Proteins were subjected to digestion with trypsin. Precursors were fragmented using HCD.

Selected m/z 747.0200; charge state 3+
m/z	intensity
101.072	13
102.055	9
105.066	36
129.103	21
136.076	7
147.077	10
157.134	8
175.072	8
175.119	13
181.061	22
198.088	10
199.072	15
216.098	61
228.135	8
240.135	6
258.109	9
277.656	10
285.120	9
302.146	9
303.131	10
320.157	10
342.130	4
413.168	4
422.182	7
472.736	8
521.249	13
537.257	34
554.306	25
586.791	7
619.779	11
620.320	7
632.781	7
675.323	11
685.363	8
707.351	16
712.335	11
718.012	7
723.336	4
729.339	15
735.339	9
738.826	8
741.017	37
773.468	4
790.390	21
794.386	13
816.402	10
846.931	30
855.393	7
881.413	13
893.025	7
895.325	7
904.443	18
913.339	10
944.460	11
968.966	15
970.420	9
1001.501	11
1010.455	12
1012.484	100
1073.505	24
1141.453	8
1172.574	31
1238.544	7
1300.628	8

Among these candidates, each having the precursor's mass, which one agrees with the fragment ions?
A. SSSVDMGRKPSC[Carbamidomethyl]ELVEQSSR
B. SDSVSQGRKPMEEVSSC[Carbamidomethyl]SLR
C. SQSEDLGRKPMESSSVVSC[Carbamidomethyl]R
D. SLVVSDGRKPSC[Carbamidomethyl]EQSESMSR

The answer is C, SQSEDLGRKPMESSSVVSC[Carbamidomethyl]R. A count of matched b and y ions gives 2 for A, 1 for B, 19 for C and 2 for D.

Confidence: 0.99
Fragment ions: 101.072 [immonium Q], 102.055 [immonium E], 147.077 [internal SS-CO], 175.072 [internal SS], 175.119 [y1], 198.088 [b2-H2O], 199.072 [b2-NH3], 216.098 [b2], 285.120 [b3-H2O], 302.146 [y5-NH3++], 303.131 [b3], 422.182 [y3], 521.249 [y4], 619.779 [y11++], 620.320 [y5], 675.323 [y18+++], 707.351 [y6], 718.012 [y19+++], 723.336 [b13++], 741.017 [parent-H2O+++], 790.390 [y14++], 794.386 [y7], 846.931 [y15++], 855.393 [b8-H2O], 881.413 [y8], 904.443 [y16++], 968.966 [y17++], 1001.501 [b9], 1010.455 [y9], 1012.484 [y18++], 1238.544 [y11]